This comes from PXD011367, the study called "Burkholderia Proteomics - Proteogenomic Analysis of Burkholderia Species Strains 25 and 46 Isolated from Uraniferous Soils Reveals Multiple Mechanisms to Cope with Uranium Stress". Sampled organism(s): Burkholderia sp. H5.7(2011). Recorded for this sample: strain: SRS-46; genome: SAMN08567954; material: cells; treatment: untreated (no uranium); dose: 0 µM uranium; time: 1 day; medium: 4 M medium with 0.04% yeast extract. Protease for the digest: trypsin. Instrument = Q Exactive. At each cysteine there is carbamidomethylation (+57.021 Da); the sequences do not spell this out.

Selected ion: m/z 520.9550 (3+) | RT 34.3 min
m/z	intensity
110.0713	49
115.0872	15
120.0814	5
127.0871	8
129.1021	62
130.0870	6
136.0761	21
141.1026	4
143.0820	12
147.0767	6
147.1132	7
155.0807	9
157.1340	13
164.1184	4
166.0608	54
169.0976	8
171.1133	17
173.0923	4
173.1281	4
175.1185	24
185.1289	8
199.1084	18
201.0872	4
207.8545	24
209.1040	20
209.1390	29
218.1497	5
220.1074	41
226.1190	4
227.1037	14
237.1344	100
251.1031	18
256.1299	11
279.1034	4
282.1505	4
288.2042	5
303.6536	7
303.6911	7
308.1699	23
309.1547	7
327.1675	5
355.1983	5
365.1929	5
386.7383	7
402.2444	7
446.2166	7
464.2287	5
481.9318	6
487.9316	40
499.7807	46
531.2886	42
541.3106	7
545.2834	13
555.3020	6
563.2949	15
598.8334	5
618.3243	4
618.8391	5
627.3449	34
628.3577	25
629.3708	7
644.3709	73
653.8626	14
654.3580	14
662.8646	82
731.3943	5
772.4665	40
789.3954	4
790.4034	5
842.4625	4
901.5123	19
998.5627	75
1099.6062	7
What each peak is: 175.1185 [y1] | 288.2042 [y2] | 402.2444 [y3] | 531.2886 [y4] | 644.3709 [y5] | 772.4665 [y6] | 386.7383 [y6²⁺] | 901.5123 [y7] | 998.5627 [y8] | 499.7807 [y8²⁺] | 1099.6062 [y9] | 598.8334 [y10²⁺] | 627.3449 [y11²⁺] | 662.8646 [y12²⁺] | 731.3943 [y13²⁺] | 487.9316 [y13³⁺] | 237.1344 [b2] | 308.1699 [b3] | 365.1929 [b4] | 563.2949 [b6] | 282.1505 [b6²⁺] | 789.3954 [b8] | 541.3106 [y9-H2O²⁺] | 618.8391 [y11-NH3²⁺] | 653.8626 [y12-H2O²⁺] | 654.3580 [y12-NH3²⁺] | 545.2834 [b6-H2O] | 209.1390 [a2] | 127.0871 [internal GP-CO] | 155.0807 [internal GP] | 171.1133 [internal PT-CO] | 199.1084 [internal PT] | 209.1040 [internal HA] | 226.1190 [internal AGP] | 227.1037 [internal PE] | 256.1299 [internal GPT] | 327.1675 [internal AGPT] | 355.1983 [internal PEK] | 110.0713 [Imm-H]
Suggested sequence: VHAGPTPEKLENLR (confident, 99%)
Modifications: none | Chemical formula: C68H113N21O21 | Mass error: +0.8 ppm | Explained intensity: 68% | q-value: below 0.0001 | From protein: Ribonuclease R (rnr, A0A0J5X971) | Location: 477-490 | Order not fixed by the main ion series: none